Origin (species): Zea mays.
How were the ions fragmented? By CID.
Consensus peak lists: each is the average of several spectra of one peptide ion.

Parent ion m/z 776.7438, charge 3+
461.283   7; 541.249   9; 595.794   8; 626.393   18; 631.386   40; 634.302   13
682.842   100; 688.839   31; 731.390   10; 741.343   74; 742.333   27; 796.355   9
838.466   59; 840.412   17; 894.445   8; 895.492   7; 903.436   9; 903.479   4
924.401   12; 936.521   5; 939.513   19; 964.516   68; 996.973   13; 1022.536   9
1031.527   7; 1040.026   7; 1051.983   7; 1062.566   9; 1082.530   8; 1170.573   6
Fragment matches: 626.393 is y5 | 838.466 is y7 | 939.513 is y8 | 1170.573 is y10 | 682.842 is y12^2 | 461.283 is b4 | 631.386 is b6 | 964.516 is b9 | 1082.530 is y9-NH3 | 840.412 is y15-H2O^2 | 936.521 is a9
First choice: HLPLAVFDAPPAC(+57.02)TPDPLLQR 0.90
PTMs: carbamidomethylation on C13
Calculated monoisotopic mass: 2327.2096 Da
Cleavages seen: 7 of 20
Stretches of unproven order: H1-L4, A5-V6, F7-A9, A12-C13, P15-D16, P17-R21